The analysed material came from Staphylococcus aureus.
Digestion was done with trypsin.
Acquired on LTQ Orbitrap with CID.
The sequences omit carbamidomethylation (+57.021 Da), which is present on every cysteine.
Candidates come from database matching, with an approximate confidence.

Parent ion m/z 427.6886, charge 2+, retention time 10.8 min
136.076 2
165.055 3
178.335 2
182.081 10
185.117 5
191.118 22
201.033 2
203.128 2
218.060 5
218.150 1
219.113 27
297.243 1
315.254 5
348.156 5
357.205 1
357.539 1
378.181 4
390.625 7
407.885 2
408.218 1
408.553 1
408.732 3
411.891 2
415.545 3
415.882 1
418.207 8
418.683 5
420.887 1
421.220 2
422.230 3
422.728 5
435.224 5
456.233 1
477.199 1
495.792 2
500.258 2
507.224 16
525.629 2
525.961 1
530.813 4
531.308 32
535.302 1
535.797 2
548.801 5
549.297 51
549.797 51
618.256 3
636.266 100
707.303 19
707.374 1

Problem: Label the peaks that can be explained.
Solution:
  191.118 a2
  218.150 y2
  219.113 b2
  348.156 b3
  378.181 y3
  418.683 precursor-H2O++
  477.199 b4
  507.224 y4
  618.256 y5-H2O
  636.266 y5
  707.303 y6

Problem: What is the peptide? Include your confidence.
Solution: FAEECAK
Confidence: 99%
Other possibilities: none found

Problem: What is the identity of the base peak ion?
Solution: The signal at m/z 636.266 is annotated y5: the last 5 residues (EECAK), charge 1+.

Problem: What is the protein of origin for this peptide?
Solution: Putative formate dehydrogenase SAV2309 (SAV2309, Q931G2), residues 532 to 538.

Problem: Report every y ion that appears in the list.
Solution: y2, y3, y4, y5 and y6.